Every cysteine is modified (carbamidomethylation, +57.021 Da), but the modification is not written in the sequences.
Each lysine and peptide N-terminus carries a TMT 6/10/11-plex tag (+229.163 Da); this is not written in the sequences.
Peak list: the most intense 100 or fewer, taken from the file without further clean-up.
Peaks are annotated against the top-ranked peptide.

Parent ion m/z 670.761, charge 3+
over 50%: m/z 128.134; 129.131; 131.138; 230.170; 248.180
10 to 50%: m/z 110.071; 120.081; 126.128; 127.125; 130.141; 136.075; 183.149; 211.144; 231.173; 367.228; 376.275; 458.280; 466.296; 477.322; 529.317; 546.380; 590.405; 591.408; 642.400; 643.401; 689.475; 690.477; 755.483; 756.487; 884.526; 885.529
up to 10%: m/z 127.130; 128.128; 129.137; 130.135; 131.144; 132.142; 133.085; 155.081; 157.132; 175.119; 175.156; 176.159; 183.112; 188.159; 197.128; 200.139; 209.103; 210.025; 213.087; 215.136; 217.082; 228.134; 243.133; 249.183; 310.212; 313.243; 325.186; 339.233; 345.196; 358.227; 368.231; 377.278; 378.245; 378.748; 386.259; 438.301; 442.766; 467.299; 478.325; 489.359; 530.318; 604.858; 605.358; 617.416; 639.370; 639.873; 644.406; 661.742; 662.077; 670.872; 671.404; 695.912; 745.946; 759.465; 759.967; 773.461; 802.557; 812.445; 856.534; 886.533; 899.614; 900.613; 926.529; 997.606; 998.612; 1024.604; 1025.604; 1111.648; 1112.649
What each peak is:
m/z 376.275: y1
m/z 477.322: y2
m/z 590.405: y3
m/z 689.475: y4
m/z 802.557: y5
m/z 899.614: y6
m/z 345.196: b1
m/z 458.280: b2
m/z 529.317: b3
m/z 642.400: b4
m/z 755.483: b5
m/z 884.526: b6
m/z 997.606: b7
m/z 1111.648: b8
m/z 856.534: a6
m/z 310.212: int PLV
m/z 325.186: int INP
m/z 230.170: cleaved tag
m/z 126.128: tag reporter
m/z 127.125: tag reporter
m/z 127.130: tag reporter
m/z 128.128: tag reporter
m/z 128.134: tag reporter
m/z 129.131: tag reporter
m/z 129.137: tag reporter
m/z 130.135: tag reporter
m/z 130.141: tag reporter
m/z 131.138: tag reporter
m/z 131.144: tag reporter
m/z 132.142: tag reporter M+1
m/z 231.173: cleaved tag M+1
m/z 377.278: y1 M+1
m/z 478.325: y2 M+1
m/z 530.318: b3 M+1
m/z 591.408: y3 M+1
m/z 643.401: b4 M+1
m/z 644.406: b4 M+2
m/z 690.477: y4 M+1
m/z 756.487: b5 M+1
m/z 885.529: b6 M+1
m/z 886.533: b6 M+2
m/z 900.613: y6 M+1
m/z 1112.649: b8 M+1
Sequence: DLALIEINPLVITK (high, 99%)
Modified residues: only the fixed ones
Intensity explained: 69%
Backbone bonds with an ion: 13 of 13
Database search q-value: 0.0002

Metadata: The protease here was trypsin.